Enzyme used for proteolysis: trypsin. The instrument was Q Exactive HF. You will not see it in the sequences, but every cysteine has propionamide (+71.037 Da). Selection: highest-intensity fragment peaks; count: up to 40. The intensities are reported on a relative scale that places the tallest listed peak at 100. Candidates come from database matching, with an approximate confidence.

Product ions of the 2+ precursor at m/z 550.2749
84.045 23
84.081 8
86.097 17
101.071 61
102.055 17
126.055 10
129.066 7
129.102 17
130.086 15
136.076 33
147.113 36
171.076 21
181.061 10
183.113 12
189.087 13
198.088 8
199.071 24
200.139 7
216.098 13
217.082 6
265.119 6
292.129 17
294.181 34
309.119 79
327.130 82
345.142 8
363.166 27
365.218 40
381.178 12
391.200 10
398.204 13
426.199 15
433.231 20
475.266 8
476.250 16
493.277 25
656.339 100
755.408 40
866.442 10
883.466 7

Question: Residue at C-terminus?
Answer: Lysine (K)

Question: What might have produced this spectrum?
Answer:
- ESQVYQAFK (0.99)

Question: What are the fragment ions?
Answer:
| m/z | ion |
|---|---|
| 84.05 | immonium E-H2O |
| 84.08 | immonium K-NH3 |
| 101.07 | immonium Q |
| 102.06 | a1 |
| 129.10 | y1-H2O |
| 130.09 | y1-NH3 |
| 136.08 | immonium Y |
| 147.11 | y1 |
| 189.09 | a2 |
| 198.09 | int(SQ-H2O) |
| 199.07 | b2-H2O |
| 216.10 | int(SQ) |
| 217.08 | b2 |
| 292.13 | int(YQ) |
| 294.18 | y2 |
| 327.13 | b3-H2O |
| 345.14 | b3 |
| 363.17 | int(YQA) |
| 365.22 | y3 |
| 391.20 | int(QVY) |
| 426.20 | b4-H2O |
| 475.27 | y4-H2O |
| 476.25 | y4-NH3 |
| 493.28 | y4 |
| 656.34 | y5 |
| 755.41 | y6 |
| 866.44 | y7-NH3 |
| 883.47 | y7 |

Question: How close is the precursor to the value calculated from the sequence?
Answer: With a calculated m/z of 550.2746, the error comes to +0.6 ppm.

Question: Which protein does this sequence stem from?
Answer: Succinate--CoA ligase [GDP-forming] subunit beta, mitochondrial (SUCLG2, Q3MHX5), residues 339 to 347; number of other genes with the same peptide: 1.